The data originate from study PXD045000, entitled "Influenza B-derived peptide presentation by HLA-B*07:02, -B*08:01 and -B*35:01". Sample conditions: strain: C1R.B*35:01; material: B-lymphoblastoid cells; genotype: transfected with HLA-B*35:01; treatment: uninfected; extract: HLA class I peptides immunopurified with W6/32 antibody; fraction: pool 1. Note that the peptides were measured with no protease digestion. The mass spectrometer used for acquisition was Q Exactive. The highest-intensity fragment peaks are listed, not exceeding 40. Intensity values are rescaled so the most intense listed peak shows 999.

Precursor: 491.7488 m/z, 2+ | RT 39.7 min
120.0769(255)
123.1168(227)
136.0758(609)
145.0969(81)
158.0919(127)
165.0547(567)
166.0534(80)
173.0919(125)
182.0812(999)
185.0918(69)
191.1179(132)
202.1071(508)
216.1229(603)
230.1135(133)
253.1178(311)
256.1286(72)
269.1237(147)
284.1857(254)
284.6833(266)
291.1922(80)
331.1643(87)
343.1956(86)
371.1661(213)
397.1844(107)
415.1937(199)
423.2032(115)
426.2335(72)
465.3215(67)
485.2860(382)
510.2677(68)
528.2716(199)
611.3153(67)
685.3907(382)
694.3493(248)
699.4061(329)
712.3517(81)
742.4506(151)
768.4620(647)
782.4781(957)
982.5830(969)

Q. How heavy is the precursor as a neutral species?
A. 981.483 Da, obtained as 2 × (m/z − 1.00728).

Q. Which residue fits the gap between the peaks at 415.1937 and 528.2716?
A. The interval measures 113.0779 and matches leucine or isoleucine (L/I), residue mass 113.0841.

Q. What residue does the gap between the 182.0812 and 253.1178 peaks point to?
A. The observed gap, 71.0366, agrees with the residue mass of alanine (A), 71.0371.

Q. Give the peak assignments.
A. y1 +Y at 182.0812 | y2 +A at 253.1178 | b4 at 415.1937 | b5 +I at 528.2716 | b3-H2O at 269.1237 | b4-H2O at 397.1844 | b5-H2O at 510.2677 | b6-H2O at 611.3153 | b7-H2O at 712.3517 | a2 at 158.0919 | int TQI at 343.1956 | immonium Y at 136.0758

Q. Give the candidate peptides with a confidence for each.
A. NATQITTAY
Posterior probability: 99%

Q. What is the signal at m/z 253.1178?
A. Ion y2 is the peak at m/z 253.1178: the last 2 residues (AY), charge 1+.